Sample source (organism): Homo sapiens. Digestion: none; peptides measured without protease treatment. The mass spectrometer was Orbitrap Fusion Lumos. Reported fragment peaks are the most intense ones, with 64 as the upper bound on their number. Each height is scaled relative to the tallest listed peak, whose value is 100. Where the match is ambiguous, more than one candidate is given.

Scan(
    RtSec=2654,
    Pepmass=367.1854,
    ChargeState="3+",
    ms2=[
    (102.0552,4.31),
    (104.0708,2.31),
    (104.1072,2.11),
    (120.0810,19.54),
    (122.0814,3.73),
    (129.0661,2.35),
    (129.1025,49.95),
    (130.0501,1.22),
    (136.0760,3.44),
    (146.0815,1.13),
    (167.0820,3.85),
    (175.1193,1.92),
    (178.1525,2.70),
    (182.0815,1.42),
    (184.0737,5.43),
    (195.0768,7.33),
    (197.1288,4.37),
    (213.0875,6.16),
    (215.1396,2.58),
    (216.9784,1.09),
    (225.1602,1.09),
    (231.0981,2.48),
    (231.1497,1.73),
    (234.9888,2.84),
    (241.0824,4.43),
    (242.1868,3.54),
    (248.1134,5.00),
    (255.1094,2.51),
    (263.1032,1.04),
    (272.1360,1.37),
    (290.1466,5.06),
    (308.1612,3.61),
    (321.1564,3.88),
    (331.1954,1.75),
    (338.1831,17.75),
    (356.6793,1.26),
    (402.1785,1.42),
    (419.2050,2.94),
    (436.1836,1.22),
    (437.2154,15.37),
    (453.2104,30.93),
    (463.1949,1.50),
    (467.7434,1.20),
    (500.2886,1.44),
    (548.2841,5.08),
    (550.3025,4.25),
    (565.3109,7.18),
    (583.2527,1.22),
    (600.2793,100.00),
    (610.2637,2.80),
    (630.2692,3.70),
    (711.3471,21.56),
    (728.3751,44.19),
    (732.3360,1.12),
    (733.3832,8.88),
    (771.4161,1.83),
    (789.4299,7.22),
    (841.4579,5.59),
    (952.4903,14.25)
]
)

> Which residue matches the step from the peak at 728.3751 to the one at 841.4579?
Taking the difference yields 113.0828, in agreement with leucine or isoleucine (L/I), residue mass 113.0841.

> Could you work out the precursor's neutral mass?
That works out to 1098.534 Da: (m/z − 1.00728) × 3.

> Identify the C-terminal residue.
Tyrosine (Y).

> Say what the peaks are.
y1 at 182.0815 | y2 at 338.1831 | y3 at 453.2104 | y4 at 600.2793 | y5 at 728.3751 | y6 at 841.4579 | y2-NH3 at 321.1564 | y3-NH3 at 436.1836 | y4-NH3 at 583.2527 | y5-NH3 at 711.3471 | y7-H2O at 952.4903 | b2-H2O at 241.0824 | a1 at 102.0552 | a2 at 231.0981 | int. LK at 242.1868 | int. FD at 263.1032 | int. DR at 272.1360 | int. FDR at 419.2050 | F immonium at 120.0810 | Y immonium at 136.0760

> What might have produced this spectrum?
1. EELKFDRY | 0.99

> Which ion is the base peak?
m/z 600.2793 corresponds to y4, i.e. the last 4 residues (FDRY), charge 1+.

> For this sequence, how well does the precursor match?
Taking 367.1855 as the calculated m/z, the error equals -0.2 ppm.